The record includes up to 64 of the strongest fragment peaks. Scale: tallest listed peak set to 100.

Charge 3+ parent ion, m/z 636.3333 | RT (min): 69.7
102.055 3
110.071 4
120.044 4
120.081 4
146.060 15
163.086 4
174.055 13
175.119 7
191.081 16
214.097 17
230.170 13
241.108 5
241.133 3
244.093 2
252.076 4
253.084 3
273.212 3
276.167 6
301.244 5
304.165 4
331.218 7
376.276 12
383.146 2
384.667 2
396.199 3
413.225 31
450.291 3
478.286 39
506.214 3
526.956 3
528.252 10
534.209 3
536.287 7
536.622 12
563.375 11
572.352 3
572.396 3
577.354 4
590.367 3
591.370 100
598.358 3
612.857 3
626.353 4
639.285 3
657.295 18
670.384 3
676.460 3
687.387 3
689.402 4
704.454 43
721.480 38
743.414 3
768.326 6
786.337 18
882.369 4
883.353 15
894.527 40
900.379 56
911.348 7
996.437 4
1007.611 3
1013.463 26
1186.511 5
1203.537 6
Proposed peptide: [+229.1629]-TFLIW[+3.9949]INEEDHTR
ID confidence: fairly confident
Next best: none close
Modified residues: a TMT 6/10/11-plex tag on the N-terminus and oxidation to kynurenine on W5
Chemical formula: C83[13C]4H132N21[15N]O26
Precursor error: -0.4 ppm
Intensity explained: 70%
Bond coverage: 12 of 12
Protein: Creatine kinase S-type, mitochondrial (Ckmt2, Q6P8J7)
Measured neutral mass: 1905.978 Da
Order not fixed by the main ion series: none
Interpreted peaks: 591.370 [b3], 900.379 [y7], 704.454 [b4], 894.527 [b5], 478.286 [b2], 413.225 [y3], 1013.463 [y8], 786.337 [y6], 657.295 [y5], 883.353 [y7-NH3], 230.170 [tag ion], 563.375 [a3], 528.252 [y4], 175.119 [y1], 331.218 [b1], 1203.537 [y9], 276.167 [y2], 768.326 [y6-H2O], 1186.511 [y9-NH3], 304.165 [internal IW[+3.9949]], 110.071 [imm(H)], 120.081 [imm(F)], 882.369 [y7-H2O], 996.437 [y8-NH3], 450.291 [a2], 676.460 [a4], 1007.611 [b6], 639.285 [y5-H2O], 102.055 [imm(E)], 396.199 [y3-NH3], 384.667 [y6-H2O++], 244.093 [internal NE]

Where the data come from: Material from Mus musculus was analysed. Sample details: strain: C57BL/6J; material: quadriceps muscle; extract: TiO2 phosphopeptide enrichment (acetyl-lysine flow-through); sex: female; mixed groups: young, aged, aged + Corylin, pooled reference. Protease: trypsin. For these measurements the instrument was Orbitrap Fusion Lumos.